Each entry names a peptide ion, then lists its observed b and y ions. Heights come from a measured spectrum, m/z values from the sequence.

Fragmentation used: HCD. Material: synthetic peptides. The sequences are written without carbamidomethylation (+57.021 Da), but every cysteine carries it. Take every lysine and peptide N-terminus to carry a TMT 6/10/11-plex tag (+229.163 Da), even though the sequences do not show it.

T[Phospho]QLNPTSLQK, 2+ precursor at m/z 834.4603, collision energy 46
- 376.276, 999 y1
- 411.184, 210 b1
- 504.334, 629 y2
- 539.243, 60 b2
- 617.418, 270 y3
- 652.327, 30 b3
- 704.450, 340 y4
- 766.370, 60 b4
- 805.498, 140 y5
- 902.551, 440 y6
- 1016.594, 60 y7

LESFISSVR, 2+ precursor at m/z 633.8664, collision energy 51
- 175.119, 999 y1
- 274.187, 130 y2
- 343.254, 410 b1
- 361.219, 90 y3
- 448.251, 90 y4
- 472.297, 699 b2
- 559.329, 909 b3
- 561.336, 40 y5
- 706.397, 390 b4
- 708.404, 30 y6
- 795.436, 60 y7
- 819.481, 60 b5
- 906.513, 30 b6
- 924.479, 20 y8

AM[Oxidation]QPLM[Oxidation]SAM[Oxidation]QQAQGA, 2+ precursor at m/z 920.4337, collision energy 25
- 147.076, 26 y2
- 275.135, 538 y3
- 301.207, 77 b1
- 346.172, 307 y4
- 448.243, 154 b2
- 474.231, 231 y5
- 576.301, 948 b3
- 602.289, 128 y6
- 749.325, 128 y7
- 786.438, 589 b5
- 820.362, 51 y8
- 907.394, 51 y9
- 933.474, 897 b6
- 1020.506, 333 b7
- 1091.543, 999 b8
- 1238.578, 718 b9
- 1264.566, 103 y12
- 1366.637, 461 b10
- 1494.695, 307 b11
- 1565.732, 307 b12

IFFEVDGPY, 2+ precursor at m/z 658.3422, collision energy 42
- 182.081, 50 y1
- 279.134, 809 y2
- 336.155, 80 y3
- 343.254, 599 b1
- 490.323, 829 b2
- 637.391, 649 b3
- 766.434, 999 b4
- 865.502, 100 b5
- 980.529, 300 b6
- 1037.551, 110 b7

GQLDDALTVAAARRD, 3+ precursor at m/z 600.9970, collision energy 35
- 287.192, 80 b1
- 290.146, 80 y2
- 294.664, 20 y5++
- 330.183, 60 y6++
- 430.241, 140 y8++
- 486.783, 50 y9++
- 517.284, 30 y4
- 522.301, 969 y10++
- 528.334, 170 b3
- 579.815, 549 y11++
- 588.321, 70 y5
- 637.328, 50 y12++
- 643.361, 420 b4
- 659.358, 120 y6
- 693.870, 70 y13++
- 756.423, 100 b13++
- 757.900, 60 y14++
- 758.388, 999 b5
- 829.425, 789 b6
- 859.474, 100 y8
- 942.509, 200 b7
- 1043.557, 110 b8

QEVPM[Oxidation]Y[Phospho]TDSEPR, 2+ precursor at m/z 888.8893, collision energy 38
- 175.119, 130 y1
- 272.172, 999 y2
- 358.229, 270 b1
- 401.214, 50 y3
- 487.271, 799 b2
- 488.246, 579 y4
- 586.340, 739 b3
- 596.223, 10 y9++
- 603.273, 70 y5
- 683.393, 30 b4
- 704.321, 30 y6
- 830.428, 10 b5
- 947.351, 30 y7
- 1191.439, 60 y9
- 1289.532, 10 b8
- 1505.607, 20 b10

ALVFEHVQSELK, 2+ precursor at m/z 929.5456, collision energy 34
- 301.207, 440 b1
- 376.276, 629 y1
- 414.291, 909 b2
- 463.768, 50 b6++
- 489.360, 410 y2
- 513.360, 999 b3
- 535.314, 60 y7++
- 618.402, 180 y3
- 660.428, 380 b4
- 673.369, 110 y9++
- 685.369, 80 b10++
- 705.434, 420 y4
- 722.904, 80 y10++
- 779.446, 120 y11++
- 789.471, 819 b5
- 833.493, 639 y5
- 926.530, 649 b6
- 932.561, 480 y6
- 1025.598, 280 b7
- 1069.620, 559 y7
- 1153.657, 170 b8
- 1198.663, 290 y8
- 1345.731, 470 y9
- 1369.731, 140 b10
- 1444.800, 190 y10
- 1557.884, 90 y11

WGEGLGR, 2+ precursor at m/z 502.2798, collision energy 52
- 175.119, 999 y1
- 232.140, 200 y2
- 266.148, 20 y5++
- 345.224, 70 y3
- 402.246, 480 y4
- 416.250, 320 b1
- 473.271, 410 b2
- 531.289, 40 y5
- 588.310, 160 y6
- 602.314, 519 b3
- 659.335, 340 b4

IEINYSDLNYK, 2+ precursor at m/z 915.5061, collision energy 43
- 343.254, 490 b1
- 376.276, 370 y1
- 472.297, 999 b2
- 539.339, 250 y2
- 585.381, 250 b3
- 653.382, 160 y3
- 699.424, 320 b4
- 766.466, 170 y4
- 862.487, 70 b5
- 881.493, 40 y5
- 949.519, 40 b6
- 968.525, 50 y6
- 1064.546, 180 b7
- 1131.588, 30 y7
- 1177.630, 30 b8
- 1245.631, 20 y8
- 1291.673, 30 b9

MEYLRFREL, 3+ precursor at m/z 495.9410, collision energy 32
- 132.102, 140 y1
- 360.711, 30 y5++
- 361.211, 170 b1
- 417.246, 100 y3
- 461.755, 250 b5++
- 490.253, 999 b2
- 498.785, 729 y7++
- 535.289, 60 b6++
- 563.306, 80 y8++
- 564.314, 410 y4
- 653.317, 669 b3
- 766.401, 80 b4

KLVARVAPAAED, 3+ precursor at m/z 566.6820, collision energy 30
- 134.045, 194 y1
- 263.087, 111 y2
- 294.218, 111 b1++
- 334.124, 55 y3
- 350.760, 83 b2++
- 400.294, 139 b3++
- 502.214, 111 y5
- 513.863, 55 b5++
- 563.397, 55 b6++
- 598.916, 277 b7++
- 647.442, 28 b8++
- 682.961, 610 b9++
- 718.479, 999 b10++
- 783.001, 277 b11++
- 899.458, 55 y9
- 998.527, 55 y10

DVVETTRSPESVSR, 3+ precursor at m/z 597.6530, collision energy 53
- 175.119, 629 y1
- 181.113, 10 y3++
- 262.151, 130 y2
- 289.151, 40 y5++
- 337.677, 30 y6++
- 345.197, 999 b1
- 361.219, 60 y3
- 444.266, 669 b2
- 448.251, 220 y4
- 515.790, 40 b7++
- 543.334, 330 b3
- 560.291, 20 y10++
- 577.294, 70 y5
- 672.377, 190 b4
- 674.347, 130 y6
- 723.881, 10 y13++
- 761.379, 70 y7
- 773.424, 50 b5
- 874.472, 10 b6

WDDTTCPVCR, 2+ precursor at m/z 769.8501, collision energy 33
- 175.119, 310 y1
- 335.150, 60 y2
- 416.250, 180 b1
- 531.276, 619 b2
- 646.303, 729 b3
- 691.301, 130 y5
- 747.351, 160 b4
- 792.349, 100 y6
- 848.399, 240 b5
- 893.397, 789 y7
- 1008.429, 999 b6
- 1105.482, 40 b7
- 1123.451, 390 y9
- 1204.551, 190 b8

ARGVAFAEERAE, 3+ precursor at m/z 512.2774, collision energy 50
- 148.060, 74 y1
- 229.158, 740 b2++
- 257.669, 444 b3++
- 301.207, 555 b1
- 307.203, 166 b4++
- 342.721, 500 b5++
- 375.199, 962 y3
- 416.256, 999 b6++
- 451.774, 777 b7++
- 457.308, 130 b2
- 504.241, 666 y4
- 514.330, 92 b3
- 516.295, 851 b8++
- 580.817, 222 b9++
- 613.398, 166 b4
- 633.284, 426 y5
- 684.435, 296 b5
- 704.321, 611 y6
- 831.504, 222 b6
- 851.389, 222 y7
- 902.541, 111 b7
- 922.427, 204 y8
- 1031.583, 111 b8
- 1078.516, 92 y10
- 1160.626, 37 b9